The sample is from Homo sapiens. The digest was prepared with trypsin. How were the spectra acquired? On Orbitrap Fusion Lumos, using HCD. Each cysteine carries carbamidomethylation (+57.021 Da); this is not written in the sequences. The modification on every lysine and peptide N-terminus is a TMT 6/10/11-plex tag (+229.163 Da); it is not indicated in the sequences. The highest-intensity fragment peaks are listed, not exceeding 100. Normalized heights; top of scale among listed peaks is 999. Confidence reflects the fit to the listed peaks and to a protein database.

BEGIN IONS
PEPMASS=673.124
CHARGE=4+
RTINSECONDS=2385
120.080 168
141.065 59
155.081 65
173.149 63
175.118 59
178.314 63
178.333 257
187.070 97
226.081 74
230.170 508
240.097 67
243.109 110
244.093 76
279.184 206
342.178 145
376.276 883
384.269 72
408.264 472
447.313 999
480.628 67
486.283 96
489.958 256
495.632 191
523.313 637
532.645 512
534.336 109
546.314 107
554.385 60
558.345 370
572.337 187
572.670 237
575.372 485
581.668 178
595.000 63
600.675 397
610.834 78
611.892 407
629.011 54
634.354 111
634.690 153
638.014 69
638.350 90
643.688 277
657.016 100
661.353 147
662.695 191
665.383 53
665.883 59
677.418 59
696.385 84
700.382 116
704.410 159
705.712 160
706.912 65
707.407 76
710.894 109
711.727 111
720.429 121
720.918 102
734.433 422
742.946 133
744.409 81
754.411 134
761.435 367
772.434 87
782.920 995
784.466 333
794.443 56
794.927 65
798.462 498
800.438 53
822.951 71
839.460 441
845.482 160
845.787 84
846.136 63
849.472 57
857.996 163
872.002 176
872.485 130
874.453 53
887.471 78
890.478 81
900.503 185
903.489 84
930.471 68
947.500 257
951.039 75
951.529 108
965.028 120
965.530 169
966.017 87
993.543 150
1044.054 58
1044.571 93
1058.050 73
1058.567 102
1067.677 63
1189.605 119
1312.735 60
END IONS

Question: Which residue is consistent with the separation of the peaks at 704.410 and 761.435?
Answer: The residue matching the gap of 57.025 is glycine (G), residue mass 57.021.

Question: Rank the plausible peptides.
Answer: KYKDMNQFGEGEQAK
Posterior probability: 0.99

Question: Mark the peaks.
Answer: 120.08 [imm(F)]; 187.07 [int. GE]; 226.08 [int. GEG-H2O]; 230.17 [cleaved tag]; 243.11 [int. NQ]; 244.09 [int. GEG]; 376.28 [y1]; 408.26 [b4³⁺]; 447.31 [y2]; 489.96 [b6³⁺]; 532.65 [b7³⁺]; 558.35 [y3-NH3]; 575.37 [y3]; 581.67 [b8³⁺]; 600.68 [b9³⁺]; 611.89 [b4²⁺]; 643.69 [b10³⁺]; 662.70 [b11³⁺]; 677.42 [b5²⁺]; 704.41 [y4]; 705.71 [b12³⁺]; 734.43 [b6²⁺]; 744.41 [y5-NH3]; 761.44 [y5]; 798.46 [b7²⁺]; 872.00 [b8²⁺]; 890.48 [y6]; 900.50 [b9²⁺]; 930.47 [y7-NH3]; 947.50 [y7]; 965.03 [b10²⁺]; 965.53 [b10²⁺+i]; 993.54 [b11²⁺]

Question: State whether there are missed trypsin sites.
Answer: Missed cleavage count: 2; located after K1 and K3.

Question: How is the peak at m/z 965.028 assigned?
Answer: m/z 965.028 is assigned as b10²⁺, that is, the first 10 residues (KYKDMNQFGE), charge 2+.

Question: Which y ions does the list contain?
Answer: y1, y2, y3, y4, y5, y6 and y7.

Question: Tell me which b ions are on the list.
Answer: b4, b5, b6, b7, b8, b9, b10, b11 and b12.